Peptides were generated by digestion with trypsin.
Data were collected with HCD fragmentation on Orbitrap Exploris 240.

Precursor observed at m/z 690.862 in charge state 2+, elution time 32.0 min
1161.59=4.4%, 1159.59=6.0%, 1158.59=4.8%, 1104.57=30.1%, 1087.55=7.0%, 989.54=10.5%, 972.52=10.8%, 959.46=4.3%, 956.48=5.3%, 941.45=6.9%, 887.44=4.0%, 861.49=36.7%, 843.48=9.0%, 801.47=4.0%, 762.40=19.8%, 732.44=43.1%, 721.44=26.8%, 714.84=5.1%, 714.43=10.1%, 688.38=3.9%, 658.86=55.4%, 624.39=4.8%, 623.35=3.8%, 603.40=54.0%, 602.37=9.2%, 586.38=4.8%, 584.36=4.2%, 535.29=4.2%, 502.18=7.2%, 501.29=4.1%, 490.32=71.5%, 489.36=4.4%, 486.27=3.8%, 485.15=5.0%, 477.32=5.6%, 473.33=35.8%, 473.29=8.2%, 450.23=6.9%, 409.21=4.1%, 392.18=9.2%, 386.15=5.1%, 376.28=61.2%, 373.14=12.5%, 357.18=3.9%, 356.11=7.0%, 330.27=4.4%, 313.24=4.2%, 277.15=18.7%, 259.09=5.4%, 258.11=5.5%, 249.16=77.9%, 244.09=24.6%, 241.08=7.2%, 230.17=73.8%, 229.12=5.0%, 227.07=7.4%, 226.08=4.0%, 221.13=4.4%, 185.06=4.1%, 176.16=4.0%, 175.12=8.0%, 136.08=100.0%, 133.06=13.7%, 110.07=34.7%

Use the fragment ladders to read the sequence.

The precursor is at m/z 690.862, its charge is 2+, and its neutral mass is 1379.709 Da.

y fragments, read from the C-terminus, starting with one water and one proton (19.018):
y1 376.28: +357.26 = K(+229.16)
y2 490.32: +114.04 = N
y3 603.40: +113.08 = L/I
y4 732.44: +129.04 = E
y5 861.49: +129.05 = E
y6 989.54: +128.05 = Q
y7 1104.57: +115.03 = D
From the last y ion up to MH+: 276.15 = tentatively L/I + Y, order unknown

b series, reading in from the N-terminus, initial value a proton (1.007):
b2 277.15: +276.14 = tentatively L/I + Y, order unknown
b3 392.18: +115.03 = D

These steps get as far as [gap 276.14]DQEELNK(tmt), leaving the gaps open. Read L as L or I.

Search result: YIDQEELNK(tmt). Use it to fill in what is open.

- YI: calculated 276.147, observed 276.14
Peptide mass: 1379.714 Da (calculated).

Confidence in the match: firm, 99%
Peak assignments: 136.08 [Imm-Y], 249.16 [a2], 230.17 [intact tag], 490.32 [y2], 376.28 [y1], 603.40 [y3], 732.44 [y4], 861.49 [y5], 1104.57 [y7], 244.09 [internal DQ], 277.15 [b2], 373.14 [internal DQE], 972.52 [y6-NH3], 989.54 [y6], 714.43 [y4-H2O], 392.18 [b3], 843.48 [y5-H2O], 473.29 [y2-NH3], 502.18 [internal DQEE], 241.08 [internal EE-H2O], 1087.55 [y7-NH3], 258.11 [internal QE], 259.09 [internal EE], 229.12 [internal ID], 586.38 [y3-NH3], 357.18 [internal IDQ], 486.27 [y6-H2O++]